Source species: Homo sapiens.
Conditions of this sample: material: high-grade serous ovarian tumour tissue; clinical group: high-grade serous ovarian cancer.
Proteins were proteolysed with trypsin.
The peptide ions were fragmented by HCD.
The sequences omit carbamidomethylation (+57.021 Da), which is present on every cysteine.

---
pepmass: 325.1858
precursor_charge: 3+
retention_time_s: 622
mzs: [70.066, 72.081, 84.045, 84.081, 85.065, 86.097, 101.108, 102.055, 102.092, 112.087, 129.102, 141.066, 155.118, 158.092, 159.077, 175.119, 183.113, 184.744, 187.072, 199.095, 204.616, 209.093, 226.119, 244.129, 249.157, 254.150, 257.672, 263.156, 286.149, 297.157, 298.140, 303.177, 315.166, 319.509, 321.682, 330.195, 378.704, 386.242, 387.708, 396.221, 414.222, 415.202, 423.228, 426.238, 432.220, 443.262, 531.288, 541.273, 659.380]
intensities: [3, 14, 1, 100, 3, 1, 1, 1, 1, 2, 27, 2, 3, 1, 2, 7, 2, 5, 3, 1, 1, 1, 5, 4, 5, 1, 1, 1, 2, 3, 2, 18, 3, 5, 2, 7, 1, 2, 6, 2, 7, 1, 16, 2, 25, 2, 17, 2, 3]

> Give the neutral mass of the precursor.
The neutral mass is 972.536 Da, from (m/z − 1.00728) × 3.

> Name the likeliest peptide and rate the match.
KADKVEQR
Est. probability: 0.99

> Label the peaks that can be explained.
175.119 is y1, 303.177 is y2, 432.220 is y3, 531.288 is y4, 659.380 is y5, 330.195 is y5++, 387.708 is y6++, 423.228 is y7++, 315.166 is b3, 443.262 is b4, 158.092 is y1-NH3, 286.149 is y2-NH3, 321.682 is y5-NH3++, 378.704 is y6-H2O++, 414.222 is y7-H2O++, 183.113 is b2-NH3, 297.157 is b3-H2O, 298.140 is b3-NH3, 426.238 is b4-NH3, 263.156 is b5-NH3++, 101.108 is a1, 319.509 is precursor-NH3+++, 159.077 is internal AD-CO, 187.072 is internal AD, 244.129 is internal DK, 72.081 is immonium V, 84.045 is immonium E-H2O, 84.081 is immonium K-NH3, 102.055 is immonium E, 112.087 is immonium R-NH3

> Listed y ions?
y1, y2, y3, y4, y5, y6 and y7.